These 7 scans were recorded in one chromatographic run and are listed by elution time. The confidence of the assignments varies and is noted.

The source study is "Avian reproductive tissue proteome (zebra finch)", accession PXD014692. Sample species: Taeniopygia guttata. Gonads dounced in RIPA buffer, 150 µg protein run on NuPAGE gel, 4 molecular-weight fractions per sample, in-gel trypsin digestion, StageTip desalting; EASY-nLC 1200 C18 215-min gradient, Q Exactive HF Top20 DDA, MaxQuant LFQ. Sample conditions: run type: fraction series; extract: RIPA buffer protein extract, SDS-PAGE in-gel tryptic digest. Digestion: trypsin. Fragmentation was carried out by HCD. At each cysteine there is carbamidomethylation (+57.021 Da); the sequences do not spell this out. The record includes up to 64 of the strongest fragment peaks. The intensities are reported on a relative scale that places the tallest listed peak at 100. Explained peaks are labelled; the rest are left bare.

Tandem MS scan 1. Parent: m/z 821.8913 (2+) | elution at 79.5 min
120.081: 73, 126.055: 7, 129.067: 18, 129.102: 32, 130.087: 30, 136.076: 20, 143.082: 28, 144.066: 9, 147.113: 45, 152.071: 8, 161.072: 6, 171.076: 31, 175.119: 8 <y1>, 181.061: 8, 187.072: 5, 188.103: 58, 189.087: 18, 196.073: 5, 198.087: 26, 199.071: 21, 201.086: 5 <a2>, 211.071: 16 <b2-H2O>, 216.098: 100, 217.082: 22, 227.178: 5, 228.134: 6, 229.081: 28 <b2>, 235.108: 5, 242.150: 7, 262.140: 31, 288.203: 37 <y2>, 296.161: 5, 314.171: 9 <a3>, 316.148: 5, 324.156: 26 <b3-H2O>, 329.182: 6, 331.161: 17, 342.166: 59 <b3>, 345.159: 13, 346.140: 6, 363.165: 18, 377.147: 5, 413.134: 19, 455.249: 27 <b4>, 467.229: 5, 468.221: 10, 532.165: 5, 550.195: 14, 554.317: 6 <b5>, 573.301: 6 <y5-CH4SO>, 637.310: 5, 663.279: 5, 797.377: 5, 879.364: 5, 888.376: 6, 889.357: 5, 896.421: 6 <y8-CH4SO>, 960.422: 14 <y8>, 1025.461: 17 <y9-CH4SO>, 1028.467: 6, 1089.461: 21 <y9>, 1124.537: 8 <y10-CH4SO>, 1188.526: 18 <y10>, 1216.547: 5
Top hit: (+26)-DSLLVEGEHSM(ox)DLR - 0.80; other - 0.20
Measured neutral mass: 1641.768 Da

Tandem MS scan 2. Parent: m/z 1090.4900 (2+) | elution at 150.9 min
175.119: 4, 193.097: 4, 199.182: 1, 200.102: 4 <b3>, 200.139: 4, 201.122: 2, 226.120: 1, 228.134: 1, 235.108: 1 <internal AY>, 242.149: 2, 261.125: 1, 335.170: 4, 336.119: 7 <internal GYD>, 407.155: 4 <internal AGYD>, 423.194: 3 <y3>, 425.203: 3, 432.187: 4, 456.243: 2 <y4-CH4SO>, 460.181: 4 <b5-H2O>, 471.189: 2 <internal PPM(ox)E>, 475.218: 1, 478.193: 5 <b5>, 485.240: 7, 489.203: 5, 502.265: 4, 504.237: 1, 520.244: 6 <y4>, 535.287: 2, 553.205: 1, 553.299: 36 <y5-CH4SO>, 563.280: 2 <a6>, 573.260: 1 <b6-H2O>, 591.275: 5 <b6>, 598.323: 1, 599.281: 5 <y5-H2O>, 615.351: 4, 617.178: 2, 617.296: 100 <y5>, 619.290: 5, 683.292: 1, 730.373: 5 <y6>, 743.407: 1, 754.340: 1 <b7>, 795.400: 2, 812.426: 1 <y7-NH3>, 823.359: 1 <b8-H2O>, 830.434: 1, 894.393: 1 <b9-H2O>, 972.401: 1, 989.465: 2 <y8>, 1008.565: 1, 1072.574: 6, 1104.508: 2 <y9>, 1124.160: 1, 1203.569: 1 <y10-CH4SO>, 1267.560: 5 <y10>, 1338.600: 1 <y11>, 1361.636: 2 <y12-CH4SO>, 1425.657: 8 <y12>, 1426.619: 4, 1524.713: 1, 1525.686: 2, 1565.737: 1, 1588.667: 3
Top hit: AAGYDLYSAYDCVIPPM(ox)EK as its M+1 isotope - 0.98
Chemical formula: C97H143N21O32S2; Explained intensity: 70%; Protein: Deoxyuridine 5'-triphosphate nucleotidohydrolase (DUT, B5FY95); Location: 47-65; Measured neutral mass: 2178.965 Da (M+1 peak)

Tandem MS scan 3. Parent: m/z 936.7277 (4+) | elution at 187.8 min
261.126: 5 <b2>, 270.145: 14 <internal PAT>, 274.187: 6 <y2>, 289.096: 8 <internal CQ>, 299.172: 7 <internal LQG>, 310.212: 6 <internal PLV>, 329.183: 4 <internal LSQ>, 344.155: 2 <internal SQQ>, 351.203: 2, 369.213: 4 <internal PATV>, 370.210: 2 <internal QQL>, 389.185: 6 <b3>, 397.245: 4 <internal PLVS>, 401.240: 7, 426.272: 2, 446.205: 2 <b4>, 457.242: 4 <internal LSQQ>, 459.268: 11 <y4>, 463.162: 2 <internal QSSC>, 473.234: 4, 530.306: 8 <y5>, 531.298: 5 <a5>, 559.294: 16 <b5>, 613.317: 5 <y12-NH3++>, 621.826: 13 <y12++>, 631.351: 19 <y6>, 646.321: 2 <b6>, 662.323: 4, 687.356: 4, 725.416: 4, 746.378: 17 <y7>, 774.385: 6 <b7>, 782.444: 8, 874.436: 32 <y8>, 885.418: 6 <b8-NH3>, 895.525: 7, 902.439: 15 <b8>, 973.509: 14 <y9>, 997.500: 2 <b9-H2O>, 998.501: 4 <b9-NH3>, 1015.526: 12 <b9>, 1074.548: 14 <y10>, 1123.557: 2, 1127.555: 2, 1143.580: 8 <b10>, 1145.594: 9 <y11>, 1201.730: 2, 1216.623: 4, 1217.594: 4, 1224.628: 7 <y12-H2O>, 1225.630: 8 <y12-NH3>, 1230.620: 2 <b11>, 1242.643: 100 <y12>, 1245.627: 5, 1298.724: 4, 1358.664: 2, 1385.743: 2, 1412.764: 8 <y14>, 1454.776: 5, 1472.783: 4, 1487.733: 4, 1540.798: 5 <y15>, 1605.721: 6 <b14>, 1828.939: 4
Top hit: M(ox)LQGLSQQLQSSCQPLVSSLQGLPATVQDTAGQVR as its M+2 isotope - 0.90
Chemical formula: C156H265N47O55S2; Explained intensity: 83%; Protein: Perilipin 4 (LOC115490839, A0A674HUC0); Location: 733-767; Measured neutral mass: 3742.882 Da (M+2 peak)

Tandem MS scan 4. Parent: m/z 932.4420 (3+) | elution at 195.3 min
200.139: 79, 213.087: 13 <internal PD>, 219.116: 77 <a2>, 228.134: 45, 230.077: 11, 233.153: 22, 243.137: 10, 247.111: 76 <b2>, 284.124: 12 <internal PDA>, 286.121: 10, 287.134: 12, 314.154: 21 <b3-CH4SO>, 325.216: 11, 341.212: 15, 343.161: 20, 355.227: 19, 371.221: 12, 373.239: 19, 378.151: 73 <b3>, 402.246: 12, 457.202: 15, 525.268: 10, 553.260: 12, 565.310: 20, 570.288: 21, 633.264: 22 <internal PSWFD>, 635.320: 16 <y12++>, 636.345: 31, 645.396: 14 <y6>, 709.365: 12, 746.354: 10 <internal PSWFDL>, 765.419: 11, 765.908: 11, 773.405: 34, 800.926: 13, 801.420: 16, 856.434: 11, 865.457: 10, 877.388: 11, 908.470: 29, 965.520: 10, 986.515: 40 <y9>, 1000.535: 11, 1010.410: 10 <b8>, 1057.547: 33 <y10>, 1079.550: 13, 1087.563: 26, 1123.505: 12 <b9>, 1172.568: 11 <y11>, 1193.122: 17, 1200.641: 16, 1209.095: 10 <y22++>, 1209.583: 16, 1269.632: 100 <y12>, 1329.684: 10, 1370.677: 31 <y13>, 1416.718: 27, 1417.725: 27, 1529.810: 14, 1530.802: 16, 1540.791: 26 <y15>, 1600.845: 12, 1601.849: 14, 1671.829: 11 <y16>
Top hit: M(ox)VMPSWFDLMGLTPDAPEDEAGIKK as its M+1 isotope - 0.90
Chemical formula: C124H192N28O39S3; Explained intensity: 44%; Protein: palmitoyl-protein hydrolase (LYPLA2, A0A674HS05); Location: 70-94; Measured neutral mass: 2794.304 Da (M+1 peak)

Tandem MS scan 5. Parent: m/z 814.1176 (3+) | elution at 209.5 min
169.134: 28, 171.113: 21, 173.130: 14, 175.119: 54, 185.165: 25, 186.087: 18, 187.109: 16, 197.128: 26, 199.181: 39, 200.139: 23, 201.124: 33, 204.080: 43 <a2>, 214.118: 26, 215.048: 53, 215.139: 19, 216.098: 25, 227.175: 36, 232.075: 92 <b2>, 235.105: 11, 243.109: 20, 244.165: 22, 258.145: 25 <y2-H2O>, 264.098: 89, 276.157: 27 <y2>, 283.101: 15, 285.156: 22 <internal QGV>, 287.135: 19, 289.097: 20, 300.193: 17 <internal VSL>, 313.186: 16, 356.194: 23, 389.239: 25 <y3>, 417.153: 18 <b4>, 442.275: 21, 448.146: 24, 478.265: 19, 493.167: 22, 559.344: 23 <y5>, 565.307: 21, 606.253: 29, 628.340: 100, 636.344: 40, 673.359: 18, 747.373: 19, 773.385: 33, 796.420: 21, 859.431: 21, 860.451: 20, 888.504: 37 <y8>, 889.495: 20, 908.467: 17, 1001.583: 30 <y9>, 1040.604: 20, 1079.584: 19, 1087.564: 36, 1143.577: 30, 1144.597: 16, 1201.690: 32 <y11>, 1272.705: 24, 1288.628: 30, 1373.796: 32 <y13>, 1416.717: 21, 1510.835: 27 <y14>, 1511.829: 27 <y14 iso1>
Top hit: ACQGVSLVIHTASLIDTLGLIEK as its M+2 isotope - 0.90
Chemical formula: C107H184N28O34S; Explained intensity: 26%; Measured neutral mass: 2439.331 Da (M+2 peak)

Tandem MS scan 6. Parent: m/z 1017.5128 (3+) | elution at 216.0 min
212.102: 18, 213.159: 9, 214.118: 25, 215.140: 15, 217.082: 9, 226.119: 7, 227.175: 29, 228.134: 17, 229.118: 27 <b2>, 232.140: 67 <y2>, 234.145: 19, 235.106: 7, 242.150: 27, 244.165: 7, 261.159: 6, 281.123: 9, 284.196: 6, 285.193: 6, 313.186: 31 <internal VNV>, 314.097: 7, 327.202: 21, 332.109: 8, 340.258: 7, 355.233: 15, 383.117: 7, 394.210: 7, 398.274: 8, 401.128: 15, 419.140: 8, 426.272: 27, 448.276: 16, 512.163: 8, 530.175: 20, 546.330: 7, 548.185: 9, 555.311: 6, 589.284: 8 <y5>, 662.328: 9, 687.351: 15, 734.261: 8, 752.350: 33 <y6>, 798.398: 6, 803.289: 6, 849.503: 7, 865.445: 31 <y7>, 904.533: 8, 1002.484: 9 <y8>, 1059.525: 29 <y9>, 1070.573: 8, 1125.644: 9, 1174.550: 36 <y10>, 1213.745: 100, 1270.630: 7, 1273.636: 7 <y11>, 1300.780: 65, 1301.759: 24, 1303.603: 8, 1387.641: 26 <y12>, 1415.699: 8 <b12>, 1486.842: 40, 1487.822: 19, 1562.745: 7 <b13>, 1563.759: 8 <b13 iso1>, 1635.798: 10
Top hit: VEDNSVNFHFILFVNVDGHLYELDGR as its M+2 isotope - 0.75; VEDNSVN(deam)FHFILFVNVDGHLYELDGR as its M+1 isotope - 0.05; VEDN(deam)SVNFHFILFVNVDGHLYELDGR as its M+1 isotope - 0.05
Either deamidation, or the instrument picked a heavier isotope.
Measured neutral mass: 3049.517 Da (M+2 peak)

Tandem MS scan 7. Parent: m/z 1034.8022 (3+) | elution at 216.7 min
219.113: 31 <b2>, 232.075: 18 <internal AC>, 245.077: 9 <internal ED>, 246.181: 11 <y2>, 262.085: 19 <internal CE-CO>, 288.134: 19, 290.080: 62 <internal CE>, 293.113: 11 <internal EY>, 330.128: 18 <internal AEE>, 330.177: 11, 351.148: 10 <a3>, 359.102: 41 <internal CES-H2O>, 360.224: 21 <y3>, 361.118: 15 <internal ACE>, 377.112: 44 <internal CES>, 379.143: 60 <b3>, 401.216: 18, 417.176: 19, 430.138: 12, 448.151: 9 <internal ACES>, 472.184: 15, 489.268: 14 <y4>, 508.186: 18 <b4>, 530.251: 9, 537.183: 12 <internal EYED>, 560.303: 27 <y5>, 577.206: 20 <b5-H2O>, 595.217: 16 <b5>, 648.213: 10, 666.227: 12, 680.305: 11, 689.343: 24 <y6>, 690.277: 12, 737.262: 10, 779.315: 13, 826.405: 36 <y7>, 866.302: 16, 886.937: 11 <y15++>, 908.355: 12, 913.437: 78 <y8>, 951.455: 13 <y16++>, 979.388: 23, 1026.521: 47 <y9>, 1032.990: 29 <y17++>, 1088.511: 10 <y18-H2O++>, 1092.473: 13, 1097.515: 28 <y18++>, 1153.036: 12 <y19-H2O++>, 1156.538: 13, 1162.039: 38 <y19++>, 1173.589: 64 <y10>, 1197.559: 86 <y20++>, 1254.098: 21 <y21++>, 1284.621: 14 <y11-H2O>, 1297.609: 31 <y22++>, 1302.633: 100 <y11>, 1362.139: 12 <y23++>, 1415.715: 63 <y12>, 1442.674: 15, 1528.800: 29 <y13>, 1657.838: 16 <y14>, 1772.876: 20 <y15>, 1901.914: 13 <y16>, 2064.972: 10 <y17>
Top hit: FACESIAEEYEDELIEFLSHEAENVK as its M+1 isotope - 0.99
Chemical formula: C136H201N31O50S; Explained intensity: 83%; Protein: Saposin B-type domain-containing protein (CNPY2, A0A674G7R3); Location: 424-449; Measured neutral mass: 3101.385 Da (M+1 peak)